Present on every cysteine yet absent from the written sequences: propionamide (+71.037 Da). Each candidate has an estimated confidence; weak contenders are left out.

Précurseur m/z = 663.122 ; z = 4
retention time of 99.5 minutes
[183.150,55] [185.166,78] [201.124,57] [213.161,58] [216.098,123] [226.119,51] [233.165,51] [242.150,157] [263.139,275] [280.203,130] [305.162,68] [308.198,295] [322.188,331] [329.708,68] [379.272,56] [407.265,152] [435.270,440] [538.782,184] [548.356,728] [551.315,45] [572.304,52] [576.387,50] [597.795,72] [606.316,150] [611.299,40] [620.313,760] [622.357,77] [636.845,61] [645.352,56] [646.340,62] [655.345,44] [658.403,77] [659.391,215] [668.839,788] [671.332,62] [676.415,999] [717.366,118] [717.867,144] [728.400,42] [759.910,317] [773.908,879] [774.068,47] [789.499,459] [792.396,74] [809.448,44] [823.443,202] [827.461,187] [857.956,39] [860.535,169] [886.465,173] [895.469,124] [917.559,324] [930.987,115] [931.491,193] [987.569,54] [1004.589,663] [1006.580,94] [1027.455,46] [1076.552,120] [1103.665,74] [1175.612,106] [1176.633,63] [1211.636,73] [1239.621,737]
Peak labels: 185.166 a2+; 213.161 b2+; 216.098 internal SGA; 242.150 internal LQ; 305.162 y2-NH3+; 308.198 internal PPL; 322.188 y2+; 407.265 internal PPLV; 435.270 y3+; 538.782 b9++; 548.356 y4+; 551.315 internal PPLVSG; 576.387 b5+; 620.313 b10++; 659.391 y5-NH3+; 668.839 b11++; 676.415 y5+; 717.366 b12++; 717.867 b12++ iso1; 773.908 b13++; 789.499 y6+; 823.443 b14++; 857.956 b15-H2O++; 860.535 y7+; 886.465 b16-H2O++; 895.469 b16++; 917.559 y8+; 930.987 b17++; 931.491 b17++ iso1; 987.569 y9-NH3+; 1004.589 y9+; 1076.552 b9+; 1103.665 y10+; 1239.621 b10+
Top hit: VLLHLTM(+15.99)HDYPPLVSGALQLLFR - 99%
Modifications: oxidation on M7
Theoretical neutral mass: 2648.4513 Da
Bonds covered: 15 of 22
Species: Homo sapiens
Observed mass: 2648.459 Da

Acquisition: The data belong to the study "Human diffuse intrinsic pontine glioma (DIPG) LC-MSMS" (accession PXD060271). The material is from Homo sapiens. The protease used was trypsin. Mass spectrometer Q Exactive HF, fragmentation HCD.